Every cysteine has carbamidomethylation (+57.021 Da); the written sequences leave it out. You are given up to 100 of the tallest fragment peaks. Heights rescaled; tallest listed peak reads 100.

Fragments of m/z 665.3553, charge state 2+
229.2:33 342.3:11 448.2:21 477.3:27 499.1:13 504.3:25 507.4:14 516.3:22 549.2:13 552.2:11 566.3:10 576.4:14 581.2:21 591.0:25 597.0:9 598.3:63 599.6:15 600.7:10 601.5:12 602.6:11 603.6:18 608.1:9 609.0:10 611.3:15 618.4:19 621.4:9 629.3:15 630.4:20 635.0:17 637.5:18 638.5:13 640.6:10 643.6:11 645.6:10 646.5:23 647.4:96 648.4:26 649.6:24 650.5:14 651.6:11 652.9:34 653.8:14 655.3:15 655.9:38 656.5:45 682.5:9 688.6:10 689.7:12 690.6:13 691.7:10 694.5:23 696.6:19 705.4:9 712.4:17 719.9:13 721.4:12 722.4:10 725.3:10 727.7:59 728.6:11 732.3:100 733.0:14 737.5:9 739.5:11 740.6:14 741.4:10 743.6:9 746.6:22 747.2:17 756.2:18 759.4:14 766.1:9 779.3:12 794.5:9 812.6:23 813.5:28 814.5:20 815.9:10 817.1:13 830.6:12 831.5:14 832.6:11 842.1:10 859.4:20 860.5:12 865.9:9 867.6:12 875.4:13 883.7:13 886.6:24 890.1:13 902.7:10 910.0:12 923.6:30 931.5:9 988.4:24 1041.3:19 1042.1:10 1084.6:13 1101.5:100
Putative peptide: EANIAVNFELPL (0.99)
Molecular formula: C61H96N14O19; Explained intensity: 25%; Precursor neutral mass: 1328.696 Da; Order not shown by the fragments: E1-A5, P11-L12
Fragment ions:
229.2: y(2)
342.3: y(3)
618.4: y(5)
732.3: y(6)
831.5: y(7)
598.3: b(6)
712.4: b(7)
859.4: b(8)
988.4: b(9)
1101.5: b(10)
581.2: b(6)-NH3
656.5: prec-H2O^2
860.5: b(8) isotope

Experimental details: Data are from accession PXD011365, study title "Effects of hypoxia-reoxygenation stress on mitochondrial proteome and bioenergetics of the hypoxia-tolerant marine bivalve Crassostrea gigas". Source organism: Magallana gigas. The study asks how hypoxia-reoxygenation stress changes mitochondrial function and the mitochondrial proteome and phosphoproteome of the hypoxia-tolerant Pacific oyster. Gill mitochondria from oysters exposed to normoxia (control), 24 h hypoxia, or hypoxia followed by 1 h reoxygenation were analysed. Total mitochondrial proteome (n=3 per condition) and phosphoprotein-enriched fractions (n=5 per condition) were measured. Conditions of this sample: material: gill mitochondria; extract: phosphoprotein-enriched mitochondrial proteins. Cleavage enzyme: trypsin. Fragment m/z values are accurate only to about 0.5.